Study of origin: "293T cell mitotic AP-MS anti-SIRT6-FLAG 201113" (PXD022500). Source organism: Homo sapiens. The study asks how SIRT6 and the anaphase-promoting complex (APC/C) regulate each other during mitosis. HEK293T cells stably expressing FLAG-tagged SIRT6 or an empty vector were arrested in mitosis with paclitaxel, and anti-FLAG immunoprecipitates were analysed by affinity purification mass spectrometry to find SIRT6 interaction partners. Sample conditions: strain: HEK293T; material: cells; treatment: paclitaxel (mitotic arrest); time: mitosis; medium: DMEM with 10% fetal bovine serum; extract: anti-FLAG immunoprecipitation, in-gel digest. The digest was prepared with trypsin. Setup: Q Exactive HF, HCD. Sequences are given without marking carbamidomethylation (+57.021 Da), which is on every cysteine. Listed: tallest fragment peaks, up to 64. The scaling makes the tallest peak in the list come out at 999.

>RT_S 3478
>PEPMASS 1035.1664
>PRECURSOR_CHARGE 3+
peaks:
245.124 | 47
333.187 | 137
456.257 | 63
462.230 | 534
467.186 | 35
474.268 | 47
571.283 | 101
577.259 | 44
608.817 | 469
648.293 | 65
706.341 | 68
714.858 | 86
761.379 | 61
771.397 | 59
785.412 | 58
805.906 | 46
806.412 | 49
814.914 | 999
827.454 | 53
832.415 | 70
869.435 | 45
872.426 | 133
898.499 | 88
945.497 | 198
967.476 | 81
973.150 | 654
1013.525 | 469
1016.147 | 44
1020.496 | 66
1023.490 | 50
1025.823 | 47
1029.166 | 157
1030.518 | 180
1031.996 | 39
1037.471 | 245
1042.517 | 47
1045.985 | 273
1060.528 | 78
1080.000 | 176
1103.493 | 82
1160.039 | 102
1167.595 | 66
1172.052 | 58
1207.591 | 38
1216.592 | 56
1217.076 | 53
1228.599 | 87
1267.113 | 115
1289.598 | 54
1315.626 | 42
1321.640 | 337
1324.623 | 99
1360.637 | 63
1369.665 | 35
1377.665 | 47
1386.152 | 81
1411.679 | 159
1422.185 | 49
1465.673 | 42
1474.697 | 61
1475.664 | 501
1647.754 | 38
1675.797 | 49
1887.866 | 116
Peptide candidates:
* GELRDTILDW[Dioxidation]EDSLPDRDLALADEASR | 90%
PTMs: dioxidation on W10; Elemental formula: C130H207N37O51; Precursor error: +1.0 ppm; Cleavages seen: 19 of 26; Neutral mass: 3102.477 Da; Order not fixed by the main ion series: G1-R4, W10-E11, P15-D16, A25-R27
Explained peaks: 814.914 (y15^2+) | 462.230 (y4) | 1475.664 (b12) | 608.817 (y11^2+) | 1013.525 (b9) | 1321.640 (b23^2+) | 1045.985 (y18^2+) | 1037.471 (y18-NH3^2+) | 945.497 (y9) | 1080.000 (b18^2+) | 1411.679 (y13-NH3) | 1029.166 (precursor-H2O^3+) | 333.187 (y3) | 872.426 (y16^2+) | 1887.866 (b16) | 1267.113 (y22^2+) | 1160.039 (y20^2+) | 571.283 (b5) | 1324.623 (y23^2+) | 898.499 (b8) | 1228.599 (b21^2+) | 714.858 (y13^2+) | 1103.493 (y19^2+) | 1386.152 (b24^2+) | 1060.528 (y10) | 832.415 (y8) | 706.341 (y13-NH3^2+) | 648.293 (y6) | 1360.637 (b11) | 456.257 (b4) | 761.379 (y7) | 771.397 (y14^2+) | 785.412 (b7) | 1172.052 (b20^2+) | 1216.592 (y21^2+) | 806.412 (y15-H2O^2+ isotope) | 1675.797 (b14) | 245.124 (y2-NH3) | 1042.517 (y10-H2O) | 805.906 (y15-H2O^2+) | 577.259 (y5) | 1315.626 (y23-H2O^2+)